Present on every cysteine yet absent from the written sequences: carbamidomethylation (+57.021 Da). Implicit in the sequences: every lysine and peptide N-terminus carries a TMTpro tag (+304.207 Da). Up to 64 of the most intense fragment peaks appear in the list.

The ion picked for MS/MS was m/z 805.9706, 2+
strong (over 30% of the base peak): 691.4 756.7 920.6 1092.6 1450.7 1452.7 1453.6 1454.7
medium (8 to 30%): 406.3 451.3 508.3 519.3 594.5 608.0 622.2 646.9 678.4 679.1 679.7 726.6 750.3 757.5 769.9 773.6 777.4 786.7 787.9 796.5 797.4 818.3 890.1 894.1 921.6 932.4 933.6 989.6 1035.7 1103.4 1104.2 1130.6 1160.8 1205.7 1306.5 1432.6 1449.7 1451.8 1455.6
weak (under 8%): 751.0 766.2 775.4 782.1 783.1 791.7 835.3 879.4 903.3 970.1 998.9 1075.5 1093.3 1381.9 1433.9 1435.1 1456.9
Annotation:
| m/z | ion |
|---|---|
| 451.3 | y1+ |
| 508.3 | y2+ |
| 622.2 | y3+ |
| 920.6 | y6+ |
| 1035.7 | y7+ |
| 1092.6 | y8+ |
| 1205.7 | y9+ |
| 406.3 | b1+ |
| 519.3 | b2+ |
| 691.4 | b4+ |
| 932.4 | b6+ |
| 989.6 | b7+ |
| 1103.4 | b8+ |
| 1160.8 | b9+ |
| 921.6 | y6+ isotope |
Suggested sequence: TLGDLQGNGK
Conf.: very strong
Modified residues: only the fixed ones | Formula: C57[13C]14H121N15[15N]4O22 | Theoretical neutral mass: 1609.9285 Da | Matched intensity: 35% | Backbone bonds with an ion: 8 of 9 | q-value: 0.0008 | Order not shown by the fragments: L5-Q6

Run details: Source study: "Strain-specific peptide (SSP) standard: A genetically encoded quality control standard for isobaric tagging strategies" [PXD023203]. Sample origin: Mus musculus. Peptides were produced with trypsin as the protease. Instrument: Orbitrap Eclipse; fragmentation: CID. Low-resolution MS/MS; allow 0.5 m/z on fragment masses.